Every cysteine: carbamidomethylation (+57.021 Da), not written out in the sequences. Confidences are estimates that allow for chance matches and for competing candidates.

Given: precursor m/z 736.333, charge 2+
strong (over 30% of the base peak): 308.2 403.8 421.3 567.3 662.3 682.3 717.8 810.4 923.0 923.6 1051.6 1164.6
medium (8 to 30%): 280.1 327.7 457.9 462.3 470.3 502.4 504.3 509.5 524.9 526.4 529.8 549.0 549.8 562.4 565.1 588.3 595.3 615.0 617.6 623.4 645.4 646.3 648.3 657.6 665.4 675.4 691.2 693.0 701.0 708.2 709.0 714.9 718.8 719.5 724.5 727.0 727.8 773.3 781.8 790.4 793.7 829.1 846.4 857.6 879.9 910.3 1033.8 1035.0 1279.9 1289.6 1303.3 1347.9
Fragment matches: 567.3: y4, 682.3: y5 +D, 810.4: y6 +Q, 923.6: y7 +L, 462.3: y7++, 1051.6: y8 +Q, 526.4: y8++, 1164.6: y9 +L, 308.2: b2 +CF, 421.3: b3 +L, 662.3: b5 +QL, 790.4: b6 +Q, 773.3: b6-NH3, 280.1: a2
Possible peptides:
1. CFLQLQDYNDR (very strong)
Explained intensity: 43%
Bonds covered: 6 of 10
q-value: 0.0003
Observed mass: 1470.651 Da
Order not fixed by the main ion series: C1-F2, Y8-R11

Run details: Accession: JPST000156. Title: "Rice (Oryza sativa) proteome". The sample was obtained from Oryza sativa. Tryptic digests of cultured rice cell proteins, optionally fractionated by SCX or IEF; nanoLC-MS/MS on an LTQ Orbitrap hybrid ion trap-orbitrap. Sample conditions: material: undifferentiated cultured cells; extract: tryptic digest; fraction: IEF fraction 1. For digestion, trypsin was used. Which instrument? LTQ Orbitrap. Fragment tolerance: 0.5 m/z.